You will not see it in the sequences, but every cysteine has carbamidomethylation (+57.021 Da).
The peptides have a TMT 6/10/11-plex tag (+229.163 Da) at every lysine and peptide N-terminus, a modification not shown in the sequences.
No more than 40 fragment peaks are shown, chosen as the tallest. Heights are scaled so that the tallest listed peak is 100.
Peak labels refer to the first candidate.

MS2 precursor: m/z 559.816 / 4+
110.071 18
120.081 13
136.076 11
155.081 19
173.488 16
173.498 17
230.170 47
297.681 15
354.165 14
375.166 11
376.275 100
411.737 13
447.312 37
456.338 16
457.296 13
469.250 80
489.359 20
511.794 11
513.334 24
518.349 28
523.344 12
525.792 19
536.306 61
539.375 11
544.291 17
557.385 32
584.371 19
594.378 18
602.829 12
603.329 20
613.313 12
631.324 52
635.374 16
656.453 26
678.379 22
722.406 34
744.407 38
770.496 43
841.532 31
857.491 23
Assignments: y1 (376.275) | y2 (447.312) | y3 (518.349) | y4 (678.379) | b3 (544.291) | b4 (631.324) | b5 (744.407) | b6 (857.491) | b4-H2O (613.313) | a4 (603.329) | int(PGYG) (375.166) | immonium Y (136.076) | whole tag (230.170)
Call: EANSIIITPGYGLCAAK
Posterior probability: 0.99
Elemental formula: C94[13C]8H168N22[15N]2O29S
Theoretical neutral mass: 2235.2339 Da
Matched intensity: 40%
Order not fixed by the main ion series: E1-N3, I7-L13

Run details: The material is from Sus scrofa domesticus. Experimental condition: strain: Large White; material: myocardial tissue. Proteins were proteolysed with trypsin. Acquisition: HCD on Orbitrap Fusion.